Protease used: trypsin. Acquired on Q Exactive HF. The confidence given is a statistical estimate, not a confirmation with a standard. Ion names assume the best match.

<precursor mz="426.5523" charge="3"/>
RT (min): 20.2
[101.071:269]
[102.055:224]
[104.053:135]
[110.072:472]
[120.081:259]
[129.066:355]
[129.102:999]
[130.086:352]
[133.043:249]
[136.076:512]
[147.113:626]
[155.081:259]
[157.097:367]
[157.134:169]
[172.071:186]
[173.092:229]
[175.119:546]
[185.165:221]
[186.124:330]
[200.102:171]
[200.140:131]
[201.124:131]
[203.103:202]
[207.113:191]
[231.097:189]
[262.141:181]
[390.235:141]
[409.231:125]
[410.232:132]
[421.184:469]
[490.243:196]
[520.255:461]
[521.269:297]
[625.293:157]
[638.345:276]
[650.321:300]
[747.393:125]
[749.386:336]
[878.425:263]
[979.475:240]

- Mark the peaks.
  a2	129.102
y1	147.113
b2	157.097
y1-17	130.086
y6	749.386
y5	650.321
y4	521.269
y7	878.425
y8	979.475
imm E	102.055
y8^2	490.243
y2	262.141
internal-GAA	200.102
y3	390.235
imm M	104.053
a3	200.140

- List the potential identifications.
  1. VGAATEVEMKDK (prob. 0.99)

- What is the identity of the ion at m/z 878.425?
  m/z 878.425 is assigned as y7, that is, the last 7 residues (EVEMKDK), charge 1+.